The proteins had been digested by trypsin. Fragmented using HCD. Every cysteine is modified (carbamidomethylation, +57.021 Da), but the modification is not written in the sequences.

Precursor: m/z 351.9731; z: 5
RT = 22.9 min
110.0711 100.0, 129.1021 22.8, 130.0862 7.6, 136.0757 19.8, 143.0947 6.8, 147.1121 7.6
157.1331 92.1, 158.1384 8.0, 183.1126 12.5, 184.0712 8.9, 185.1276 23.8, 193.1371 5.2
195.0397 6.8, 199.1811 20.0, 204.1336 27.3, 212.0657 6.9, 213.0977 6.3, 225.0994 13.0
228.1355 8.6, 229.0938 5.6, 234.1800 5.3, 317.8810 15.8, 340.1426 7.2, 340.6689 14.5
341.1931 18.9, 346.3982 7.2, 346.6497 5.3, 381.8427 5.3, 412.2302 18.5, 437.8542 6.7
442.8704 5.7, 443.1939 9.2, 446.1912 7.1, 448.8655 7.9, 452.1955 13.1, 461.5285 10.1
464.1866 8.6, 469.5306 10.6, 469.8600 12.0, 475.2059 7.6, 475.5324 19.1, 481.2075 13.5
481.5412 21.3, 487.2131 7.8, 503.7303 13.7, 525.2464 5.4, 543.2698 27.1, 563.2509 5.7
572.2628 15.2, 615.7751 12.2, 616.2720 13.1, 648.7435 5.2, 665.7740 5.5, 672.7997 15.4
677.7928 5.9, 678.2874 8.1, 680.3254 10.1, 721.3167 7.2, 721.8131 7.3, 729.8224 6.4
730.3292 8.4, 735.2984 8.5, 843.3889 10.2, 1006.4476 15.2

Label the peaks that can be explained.
* 147.1121 = y1 +K
* 204.1336 = y2 +G
* 341.1931 = y3 +H
* 412.2302 = y4 +A
* 543.2698 = y5 +M
* 680.3254 = y6 +H
* 340.6689 = y6^2
* 843.3889 = y7 +Y
* 1006.4476 = y8 +Y
* 503.7303 = y8^2
* 572.2628 = y9^2 +H
* 381.8427 = y9^3
* 615.7751 = y10^2 +S
* 448.8655 = y11^3 +N
* 729.8224 = y12^2 +N
* 185.1276 = b2 +AL
* 672.7997 = b11^2
* 129.1021 = y1-18
* 130.0862 = y1-17
* 721.3167 = y12-17^2
* 157.1331 = a2
* 225.0994 = internal SH
* 228.1355 = internal LN
* 229.0938 = internal NN
* 340.1426 = internal HMA
* 110.0711 = H immonium
* 136.0757 = Y immonium
* 158.1384 = a2 M+1
* 616.2720 = y10^2 M+1
* 721.8131 = y12-17^2 M+1
* 730.3292 = y12^2 M+1

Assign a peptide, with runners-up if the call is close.
ALLNNSHYYHMAHGK, secure, 99%